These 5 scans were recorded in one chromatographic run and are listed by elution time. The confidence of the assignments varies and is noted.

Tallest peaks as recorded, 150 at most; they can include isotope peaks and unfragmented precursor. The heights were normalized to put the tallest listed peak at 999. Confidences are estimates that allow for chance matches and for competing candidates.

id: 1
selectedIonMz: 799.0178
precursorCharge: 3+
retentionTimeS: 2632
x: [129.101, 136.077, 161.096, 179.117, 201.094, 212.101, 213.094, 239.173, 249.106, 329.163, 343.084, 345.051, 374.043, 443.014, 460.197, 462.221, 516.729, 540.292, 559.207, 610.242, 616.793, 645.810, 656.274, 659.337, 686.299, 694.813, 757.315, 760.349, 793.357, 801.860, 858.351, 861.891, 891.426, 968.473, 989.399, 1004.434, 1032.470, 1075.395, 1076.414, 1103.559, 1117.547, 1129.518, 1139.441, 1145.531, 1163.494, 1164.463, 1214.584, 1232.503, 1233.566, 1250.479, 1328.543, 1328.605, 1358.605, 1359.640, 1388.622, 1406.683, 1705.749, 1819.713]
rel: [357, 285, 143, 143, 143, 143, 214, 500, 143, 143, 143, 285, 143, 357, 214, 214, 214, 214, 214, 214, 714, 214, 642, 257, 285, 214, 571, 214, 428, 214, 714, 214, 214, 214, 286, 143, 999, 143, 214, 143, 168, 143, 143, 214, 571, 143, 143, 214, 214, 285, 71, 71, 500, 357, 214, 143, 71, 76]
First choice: M[Oxidation]EEERVELLSSSMTTPT[Phospho]SSGK
Confidence: 45%
Other contenders: M[Oxidation]EEERVELLSSSMTTPTSS[Phospho]GK (25%); M[Oxidation]EEERVELLSSSMTTPTS[Phospho]SGK (25%)
Too few site-determining ions to place the modification firmly.
Measured neutral mass: 2394.032 Da
Annotation (first sequence):
y1-H2O: 129.101
b7²⁺: 460.197
b8²⁺: 516.729
y5: 559.207
b10²⁺: 616.793
y6: 656.274
y7-H3PO4: 659.337
b12-H2O²⁺: 694.813
y7: 757.315
b13-H2O²⁺: 760.349
precursor-NH3³⁺: 793.357
y8: 858.351
b15-NH3²⁺: 861.891
y9-H3PO4: 891.426
y9: 989.399
b8: 1032.470
y10: 1076.414
a9: 1117.547
b9: 1145.531
b10-H2O: 1214.584
y12-H2O: 1232.503
y12: 1250.479
b12-H2O: 1388.622

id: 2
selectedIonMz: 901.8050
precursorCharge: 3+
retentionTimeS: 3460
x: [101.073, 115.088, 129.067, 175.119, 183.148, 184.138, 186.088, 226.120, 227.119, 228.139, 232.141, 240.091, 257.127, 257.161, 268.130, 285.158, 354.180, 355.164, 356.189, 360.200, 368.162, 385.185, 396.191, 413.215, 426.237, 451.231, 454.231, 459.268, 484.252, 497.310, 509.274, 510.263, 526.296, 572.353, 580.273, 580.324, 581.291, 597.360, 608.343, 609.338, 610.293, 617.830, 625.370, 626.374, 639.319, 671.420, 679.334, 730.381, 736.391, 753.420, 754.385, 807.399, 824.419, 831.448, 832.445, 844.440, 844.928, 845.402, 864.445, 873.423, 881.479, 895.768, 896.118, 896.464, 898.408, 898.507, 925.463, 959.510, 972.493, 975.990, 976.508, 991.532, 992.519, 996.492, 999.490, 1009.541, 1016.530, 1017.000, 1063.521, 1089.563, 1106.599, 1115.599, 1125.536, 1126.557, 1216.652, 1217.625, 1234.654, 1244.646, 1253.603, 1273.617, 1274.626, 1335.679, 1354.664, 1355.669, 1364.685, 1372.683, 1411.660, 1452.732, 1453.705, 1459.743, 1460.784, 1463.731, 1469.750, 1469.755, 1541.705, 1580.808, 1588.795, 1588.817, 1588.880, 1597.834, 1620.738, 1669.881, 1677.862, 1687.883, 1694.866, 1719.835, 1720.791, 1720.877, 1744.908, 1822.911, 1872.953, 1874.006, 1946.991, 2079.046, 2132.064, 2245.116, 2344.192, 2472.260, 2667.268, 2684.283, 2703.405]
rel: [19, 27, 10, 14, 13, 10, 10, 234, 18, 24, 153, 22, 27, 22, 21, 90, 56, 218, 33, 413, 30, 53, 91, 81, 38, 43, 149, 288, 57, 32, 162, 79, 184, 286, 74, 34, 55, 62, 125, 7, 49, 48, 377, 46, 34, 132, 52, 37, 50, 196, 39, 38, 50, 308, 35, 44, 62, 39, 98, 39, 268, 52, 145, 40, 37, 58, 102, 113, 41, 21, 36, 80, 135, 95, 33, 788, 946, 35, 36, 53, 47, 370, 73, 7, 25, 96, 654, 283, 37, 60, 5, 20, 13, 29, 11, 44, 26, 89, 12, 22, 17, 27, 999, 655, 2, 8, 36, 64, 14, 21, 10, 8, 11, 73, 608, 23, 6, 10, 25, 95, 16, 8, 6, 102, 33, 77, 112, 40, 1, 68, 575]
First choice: QGVQIVQQQPQPQEVGQC[Carbamidomethyl]VLVQGR
Confidence: 99%
PTMs: carbamidomethylation on C18 | Monoisotopic mass: 2702.3922 Da | Mass error: +0.3 ppm | Backbone bonds with an ion: 22 of 23 | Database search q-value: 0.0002 | Measured neutral mass: 2702.393 Da | Residues whose order the peaks leave open: Q1-G2
Annotation:
a1: 101.073
y1: 175.119
b2: 186.088
int QP: 226.120
y2: 232.141
int QQ: 257.127
a3: 257.161
b3-NH3: 268.130
b3: 285.158
int QQP: 354.180
int PQE: 355.164
y3: 360.200
int QQQ: 385.185
b4-NH3: 396.191
b4: 413.215
int QPQP: 451.231
int PQEV: 454.231
y4: 459.268
int VQQQ: 484.252
b5-NH3: 509.274
b5: 526.296
y5: 572.353
int PQPQE: 580.273
b6-NH3: 608.343
b6: 625.370
b6 iso1: 626.374
y6: 671.420
b7-NH3: 736.391
b7: 753.420
y7: 831.448
y7 iso1: 832.445
b8-NH3: 864.445
b8: 881.479
precursor-NH3³⁺: 896.118
y8: 959.510
y17²⁺: 975.990
b9-H2O: 991.532
b9-NH3: 992.519
y9-NH3: 999.490
b9: 1009.541
y9: 1016.530
y19²⁺: 1089.563
b10: 1106.599
y10: 1115.599
b11-H2O: 1216.652
b11-NH3: 1217.625
b11: 1234.654
y11: 1244.646
y12-NH3: 1355.669
y12: 1372.683
y13-NH3: 1452.732
b13: 1459.743
y13: 1469.755
y14-NH3: 1580.808
b14: 1588.817
y14: 1597.834
b15-H2O: 1669.881
y15-NH3: 1677.862
b15: 1687.883
y15: 1694.866
b16: 1744.908
y16: 1822.911
b17: 1872.953
y18: 2079.046
b19: 2132.064
b20: 2245.116
b21: 2344.192
b22: 2472.260
precursor: 2703.405

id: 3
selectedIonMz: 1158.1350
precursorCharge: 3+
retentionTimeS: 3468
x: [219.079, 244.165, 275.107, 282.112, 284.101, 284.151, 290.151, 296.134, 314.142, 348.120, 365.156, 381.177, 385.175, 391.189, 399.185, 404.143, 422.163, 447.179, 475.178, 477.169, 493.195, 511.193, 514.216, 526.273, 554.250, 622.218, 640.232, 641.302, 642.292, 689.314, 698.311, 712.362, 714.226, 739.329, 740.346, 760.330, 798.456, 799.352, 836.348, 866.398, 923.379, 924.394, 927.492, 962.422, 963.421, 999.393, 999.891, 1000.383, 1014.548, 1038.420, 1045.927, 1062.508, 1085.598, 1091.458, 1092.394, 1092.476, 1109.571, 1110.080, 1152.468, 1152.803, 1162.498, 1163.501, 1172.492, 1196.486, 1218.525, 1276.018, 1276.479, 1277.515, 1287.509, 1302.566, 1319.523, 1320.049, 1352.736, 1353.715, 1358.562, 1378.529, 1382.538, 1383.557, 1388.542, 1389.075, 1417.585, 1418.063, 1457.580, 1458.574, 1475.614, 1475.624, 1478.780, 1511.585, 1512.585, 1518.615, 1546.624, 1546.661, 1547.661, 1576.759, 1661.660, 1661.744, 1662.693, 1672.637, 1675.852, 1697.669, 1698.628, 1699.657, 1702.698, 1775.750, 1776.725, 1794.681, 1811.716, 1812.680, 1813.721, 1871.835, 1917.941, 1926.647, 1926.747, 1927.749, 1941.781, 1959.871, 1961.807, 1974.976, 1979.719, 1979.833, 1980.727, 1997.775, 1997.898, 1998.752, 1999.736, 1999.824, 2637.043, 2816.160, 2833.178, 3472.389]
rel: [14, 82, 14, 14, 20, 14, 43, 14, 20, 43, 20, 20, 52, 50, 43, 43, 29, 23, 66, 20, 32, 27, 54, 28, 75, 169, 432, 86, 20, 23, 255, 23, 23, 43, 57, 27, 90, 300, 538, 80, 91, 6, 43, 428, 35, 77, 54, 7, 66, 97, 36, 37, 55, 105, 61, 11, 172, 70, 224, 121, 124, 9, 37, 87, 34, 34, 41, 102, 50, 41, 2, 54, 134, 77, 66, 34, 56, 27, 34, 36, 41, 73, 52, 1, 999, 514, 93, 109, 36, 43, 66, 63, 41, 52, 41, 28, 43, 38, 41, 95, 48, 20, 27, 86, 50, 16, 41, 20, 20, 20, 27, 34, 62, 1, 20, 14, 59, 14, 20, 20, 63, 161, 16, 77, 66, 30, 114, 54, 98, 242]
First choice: EYEAM[Oxidation]PVSDGTGEEWNDAPTDAEYTGSYTDR
Confidence: 99%
PTMs: oxidation on M5 | Monoisotopic mass: 3471.3845 Da | Mass error: -0.4 ppm | Backbone bonds with an ion: 23 of 30 | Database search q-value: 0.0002 | Measured neutral mass: 3471.383 Da | Residues whose order the peaks leave open: E1-E3, P6-V7, G10-T11, G12-E13, P19-T20, D30-R31
Annotation:
int AM[Oxidation]: 219.079
b2-H2O: 275.107
y2: 290.151
int EAM[Oxidation]: 348.120
int DAPT: 385.175
y3: 391.189
int PVSD: 399.185
b3-H2O: 404.143
b3: 422.163
b4-H2O: 475.178
b4: 493.195
int PTDAE: 514.216
y4: 554.250
b5-H2O: 622.218
b5: 640.232
y5: 641.302
y6: 698.311
y7: 799.352
b7: 836.348
b8: 923.379
y8: 962.422
y8 iso1: 963.421
b9: 1038.420
y18²⁺: 1045.927
y9: 1091.458
precursor-NH3³⁺: 1152.468
precursor-NH3³⁺ iso1: 1152.803
y10: 1162.498
y10 iso1: 1163.501
b11: 1196.486
y11: 1277.515
b13: 1382.538
y13: 1475.624
b14: 1511.585
b14 iso1: 1512.585
y14: 1546.661
y14 iso1: 1547.661
y15: 1661.660
b15: 1697.669
y16: 1775.750
b16-NH3: 1794.681
b16: 1811.716
b17: 1926.747
b17 iso1: 1927.749
y17: 1961.807
b18-NH3: 1980.727
b18: 1997.775
y24: 2637.043
y26-NH3: 2816.160
y26: 2833.178
precursor: 3472.389

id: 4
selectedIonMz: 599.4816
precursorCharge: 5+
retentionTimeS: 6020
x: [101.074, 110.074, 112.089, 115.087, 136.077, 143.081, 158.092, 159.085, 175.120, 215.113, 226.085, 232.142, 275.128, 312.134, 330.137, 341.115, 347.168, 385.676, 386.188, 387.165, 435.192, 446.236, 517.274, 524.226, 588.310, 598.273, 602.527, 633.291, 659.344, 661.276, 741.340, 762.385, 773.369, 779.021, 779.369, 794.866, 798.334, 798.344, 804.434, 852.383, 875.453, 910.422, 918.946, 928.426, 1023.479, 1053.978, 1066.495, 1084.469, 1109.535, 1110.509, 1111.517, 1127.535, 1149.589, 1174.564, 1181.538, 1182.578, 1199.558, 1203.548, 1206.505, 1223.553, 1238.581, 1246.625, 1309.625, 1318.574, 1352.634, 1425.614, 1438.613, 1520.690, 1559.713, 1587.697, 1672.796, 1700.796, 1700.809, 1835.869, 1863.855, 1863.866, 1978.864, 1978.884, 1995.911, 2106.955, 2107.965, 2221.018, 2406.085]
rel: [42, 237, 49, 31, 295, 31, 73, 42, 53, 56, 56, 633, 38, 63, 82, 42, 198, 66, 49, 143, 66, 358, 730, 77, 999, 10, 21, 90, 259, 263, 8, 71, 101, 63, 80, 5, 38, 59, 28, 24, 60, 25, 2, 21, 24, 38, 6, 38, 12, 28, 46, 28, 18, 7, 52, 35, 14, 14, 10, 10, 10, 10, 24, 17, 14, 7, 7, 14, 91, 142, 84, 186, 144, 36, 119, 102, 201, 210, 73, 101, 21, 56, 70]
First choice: DDRHHHASQRPSYLYDQNNAAAVDGR
Confidence: 99%
PTMs: none | Monoisotopic mass: 2992.3673 Da | Mass error: +1.4 ppm | Backbone bonds with an ion: 19 of 25 | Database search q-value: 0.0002 | Measured neutral mass: 2992.372 Da | Residues whose order the peaks leave open: D1-R3, S8-Q9, R10-Y13
Annotation:
immonium H: 110.074
int AA-CO: 115.087
immonium Y: 136.077
int AA: 143.081
y1-NH3: 158.092
y1: 175.120
y2-NH3: 215.113
y2: 232.142
int HH: 275.128
y3-NH3: 330.137
y3: 347.168
b3: 387.165
b7²⁺: 435.192
y4: 446.236
y5: 517.274
b4: 524.226
y6: 588.310
a5: 633.291
y7: 659.344
b5: 661.276
b19³⁺: 779.021
b6: 798.334
b17²⁺: 1053.978
b9: 1084.469
b20²⁺: 1203.548
b10-NH3: 1223.553
b13: 1587.697
b14: 1700.796
a15: 1835.869
b15: 1863.866
b16: 1978.884
b17: 2106.955
b17 iso1: 2107.965
b18: 2221.018
b20: 2406.085

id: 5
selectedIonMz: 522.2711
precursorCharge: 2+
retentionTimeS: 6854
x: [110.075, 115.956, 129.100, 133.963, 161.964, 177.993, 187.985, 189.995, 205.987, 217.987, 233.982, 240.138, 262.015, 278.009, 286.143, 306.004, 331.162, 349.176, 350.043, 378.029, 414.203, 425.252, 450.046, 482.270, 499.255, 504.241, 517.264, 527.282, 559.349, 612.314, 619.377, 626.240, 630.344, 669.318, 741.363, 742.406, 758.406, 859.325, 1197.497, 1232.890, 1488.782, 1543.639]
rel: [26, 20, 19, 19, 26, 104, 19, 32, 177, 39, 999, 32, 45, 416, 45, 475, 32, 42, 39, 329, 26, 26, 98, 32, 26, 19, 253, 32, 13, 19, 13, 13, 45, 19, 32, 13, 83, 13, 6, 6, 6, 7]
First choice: DGIQIPASDK
Confidence: 90%
PTMs: none | Monoisotopic mass: 1042.5295 Da | Mass error: -1.8 ppm | Backbone bonds with an ion: 4 of 9 | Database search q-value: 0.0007 | Measured neutral mass: 1042.528 Da | Residues whose order the peaks leave open: D1-I3, P6-A7, S8-K10
Annotation:
b3: 286.143
y3-H2O: 331.162
y3: 349.176
b4: 414.203
y5-H2O: 499.255
y5: 517.264
b5: 527.282
y6: 630.344
y7: 758.406

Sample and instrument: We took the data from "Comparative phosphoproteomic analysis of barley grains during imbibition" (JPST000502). Cleaved with trypsin. Tandem mass spectra were obtained on TripleTOF 5600.